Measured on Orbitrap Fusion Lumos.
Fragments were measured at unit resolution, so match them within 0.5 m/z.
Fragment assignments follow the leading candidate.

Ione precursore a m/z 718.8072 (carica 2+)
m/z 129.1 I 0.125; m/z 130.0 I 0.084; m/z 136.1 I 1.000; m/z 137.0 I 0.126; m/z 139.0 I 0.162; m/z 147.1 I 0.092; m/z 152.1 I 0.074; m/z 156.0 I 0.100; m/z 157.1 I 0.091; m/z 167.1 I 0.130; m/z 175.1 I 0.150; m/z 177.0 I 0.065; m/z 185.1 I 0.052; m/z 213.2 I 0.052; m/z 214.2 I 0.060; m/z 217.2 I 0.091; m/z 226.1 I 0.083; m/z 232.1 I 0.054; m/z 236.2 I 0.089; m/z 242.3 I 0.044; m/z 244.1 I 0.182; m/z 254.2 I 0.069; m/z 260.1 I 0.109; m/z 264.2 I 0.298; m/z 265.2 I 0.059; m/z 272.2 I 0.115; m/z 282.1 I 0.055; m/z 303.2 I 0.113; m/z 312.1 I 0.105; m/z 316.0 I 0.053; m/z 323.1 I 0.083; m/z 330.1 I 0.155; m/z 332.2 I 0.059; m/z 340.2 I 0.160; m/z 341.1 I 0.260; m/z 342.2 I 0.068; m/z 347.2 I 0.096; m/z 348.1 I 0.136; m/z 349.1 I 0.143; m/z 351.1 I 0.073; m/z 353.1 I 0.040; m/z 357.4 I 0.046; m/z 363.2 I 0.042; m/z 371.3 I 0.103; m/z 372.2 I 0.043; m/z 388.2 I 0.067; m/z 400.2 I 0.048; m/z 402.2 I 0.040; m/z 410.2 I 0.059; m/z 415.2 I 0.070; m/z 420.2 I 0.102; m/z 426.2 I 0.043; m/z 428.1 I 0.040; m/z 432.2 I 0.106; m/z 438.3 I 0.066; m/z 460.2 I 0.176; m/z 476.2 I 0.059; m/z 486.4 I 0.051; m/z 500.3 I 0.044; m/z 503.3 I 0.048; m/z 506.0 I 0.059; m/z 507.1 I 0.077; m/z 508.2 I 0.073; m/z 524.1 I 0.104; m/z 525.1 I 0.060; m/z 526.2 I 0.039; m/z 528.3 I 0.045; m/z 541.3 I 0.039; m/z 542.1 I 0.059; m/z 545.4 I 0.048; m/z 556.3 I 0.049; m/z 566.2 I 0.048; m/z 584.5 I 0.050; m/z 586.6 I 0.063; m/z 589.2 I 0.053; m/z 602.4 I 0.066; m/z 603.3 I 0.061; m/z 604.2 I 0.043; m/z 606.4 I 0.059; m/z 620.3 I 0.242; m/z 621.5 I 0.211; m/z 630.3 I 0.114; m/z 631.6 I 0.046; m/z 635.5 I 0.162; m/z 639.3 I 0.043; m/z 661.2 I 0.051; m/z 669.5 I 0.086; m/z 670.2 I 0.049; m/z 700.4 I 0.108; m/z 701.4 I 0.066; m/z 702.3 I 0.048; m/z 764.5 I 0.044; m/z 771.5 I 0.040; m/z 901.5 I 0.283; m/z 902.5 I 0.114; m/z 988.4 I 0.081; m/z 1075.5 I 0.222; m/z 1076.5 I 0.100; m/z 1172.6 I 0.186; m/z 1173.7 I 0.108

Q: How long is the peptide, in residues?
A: The peptide has 13 residues.

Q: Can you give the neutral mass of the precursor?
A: The m/z less the proton mass (1.00728), all multiplied by 2, is 1435.600 Da.

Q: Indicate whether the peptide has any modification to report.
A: Affirmative: phosphorylation on S1.

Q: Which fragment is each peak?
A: 175.1 y1, 303.2 y2, 432.2 y3, 630.3 y5, 901.5 y8, 988.4 y9, 1075.5 y10, 1172.6 y11, 635.5 y12(2+), 415.2 y3-NH3, 700.4 y6-NH3, 167.1 b2-H3PO4, 264.2 b3-H3PO4, 351.1 b4-H3PO4, 438.3 b5-H3PO4, 902.5 y8 M+1, 1076.5 y10 M+1, 1173.7 y11 M+1

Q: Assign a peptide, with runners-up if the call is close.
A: S(+79.97)PPSSPSSPTEQR (prob. 99%)

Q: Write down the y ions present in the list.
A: y1, y2, y3, y5, y8, y9, y10, y11 and y12.

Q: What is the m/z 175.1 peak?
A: The signal at m/z 175.1 corresponds to y1, namely the last residue (R), charge 1+.

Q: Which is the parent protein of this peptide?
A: Protein phosphatase 1 regulatory subunit 37 (Ppp1r37, Q8BKR5), residues 566 to 578.